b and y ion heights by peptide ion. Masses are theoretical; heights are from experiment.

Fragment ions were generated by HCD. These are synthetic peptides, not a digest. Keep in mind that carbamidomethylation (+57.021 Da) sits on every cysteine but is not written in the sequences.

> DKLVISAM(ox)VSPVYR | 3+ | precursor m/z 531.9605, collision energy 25
{175.119, 3} y1+
{244.129, 5} b2+
{267.655, 16} y4++
{311.171, 12} y5++
{338.182, 3} y2+
{357.213, 5} b3+
{364.221, 4} b7++
{434.223, 12} y7++
{437.251, 4} y3+
{437.739, 20} b8++
{456.282, 17} b4+
{469.742, 4} y8++
{487.273, 2} b9++
{513.258, 4} y9++
{530.789, 12} b10++
{534.303, 100} y4+
{569.366, 16} b5+
{569.800, 7} y10++
{579.315, 2} b11++
{621.336, 60} y5+
{656.398, 5} b6+
{720.404, 36} y6+
{727.435, 20} b7+
{739.924, 5} y13++
{867.439, 7} y7+
{874.470, 24} b8+
{938.476, 2} y8+
{973.539, 7} b9+
{1025.508, 2} y9+
{1060.571, 2} b10+

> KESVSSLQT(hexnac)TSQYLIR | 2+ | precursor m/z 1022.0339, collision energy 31
{175.119, 88} y1+
{258.145, 36} b2+
{288.203, 29} y2+
{345.177, 37} b3+
{401.287, 23} y3+
{444.245, 79} b4+
{531.277, 37} b5+
{564.350, 24} y4+
{618.309, 34} b6+
{692.409, 28} y5+
{731.393, 89} b7+
{779.441, 88} y6+
{859.452, 95} b8+
{880.489, 100} y7+
{1184.616, 20} y8+
{1312.674, 62} y9+
{1512.790, 24} y11+
{1599.822, 67} y12+

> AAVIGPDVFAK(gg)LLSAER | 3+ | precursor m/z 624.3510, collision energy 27
{143.081, 9} b2+
{175.119, 3} y1+
{242.150, 37} b3+
{304.162, 3} y2+
{355.234, 6} b4+
{375.199, 7} y3+
{412.255, 4} b5+
{462.231, 25} y4+
{465.772, 3} y7++
{501.291, 2} y8++
{574.825, 3} y9++
{575.315, 18} y5+
{624.359, 4} y10++
{681.872, 1} y11++
{688.399, 12} y6+
{723.404, 1} b8+
{730.399, 36} y12++
{758.910, 100} y13++
{815.452, 70} y14++
{864.986, 14} y15++
{900.504, 2} y16++
{930.537, 8} y7+
{1001.574, 9} y8+
{1148.642, 12} y9+
{1247.711, 2} y10+

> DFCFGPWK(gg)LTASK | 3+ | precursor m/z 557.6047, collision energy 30
{147.113, 23} y1+
{234.145, 28} y2+
{263.103, 26} b2+
{305.182, 30} y3+
{381.229, 11} y6++
{406.230, 49} y4+
{423.133, 22} b3+
{474.269, 9} y7++
{519.314, 59} y5+
{522.795, 68} y8++
{551.306, 70} y9++
{624.840, 52} y10++
{704.856, 100} y11++
{761.452, 28} y6+
{947.531, 11} y7+
{1044.584, 24} y8+
{1101.605, 38} y9+

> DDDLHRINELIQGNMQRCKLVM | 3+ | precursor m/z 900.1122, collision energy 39
{150.058, 8} y1+
{231.061, 11} b2+
{249.127, 8} y2+
{325.672, 2} y5++
{346.088, 24} b3+
{376.670, 8} b6++
{433.212, 4} b7++
{490.233, 28} b8++
{554.755, 100} b9++
{596.231, 4} b5+
{611.297, 42} b10++
{650.336, 9} y5+
{667.839, 4} b11++
{731.868, 3} b12++
{752.332, 12} b6+
{806.438, 3} y6+
{817.400, 6} b14++
{865.416, 4} b7+
{934.496, 4} y7+
{979.459, 6} b8+
{1065.537, 3} y8+
{1105.016, 2} b18++
{1108.502, 24} b9+
{1169.063, 11} b19++
{1179.579, 4} y9+
{1221.586, 13} b10+
{1236.601, 11} y10+
{1334.670, 4} b11+
{1364.660, 7} y11+

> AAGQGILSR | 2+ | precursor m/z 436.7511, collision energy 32
{143.081, 36} b2+
{175.119, 17} y1+
{200.103, 6} b3+
{262.151, 20} y2+
{328.162, 1} b4+
{337.203, 1} y6++
{375.235, 39} y3+
{385.183, 1} b5+
{488.319, 13} y4+
{545.341, 100} y5+
{673.399, 11} y6+
{730.421, 62} y7+
{801.458, 7} y8+

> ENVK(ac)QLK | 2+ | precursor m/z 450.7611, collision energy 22
{147.113, 42} y1+
{244.093, 17} b2+
{260.197, 26} y2+
{279.684, 2} y4++
{329.218, 30} y5++
{343.161, 5} b3+
{386.240, 6} y6++
{388.255, 61} y3+
{513.267, 2} b4+
{558.361, 100} y4+
{641.325, 1} b5+
{657.429, 39} y5+
{754.409, 4} b6+
{771.472, 5} y6+

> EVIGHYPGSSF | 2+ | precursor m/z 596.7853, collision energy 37
{166.086, 100} y1+
{229.118, 19} b2+
{253.118, 36} y2+
{340.150, 3} y3+
{494.225, 34} y5+
{536.283, 21} b5+
{657.288, 10} y6+
{699.346, 24} b6+
{794.347, 3} y7+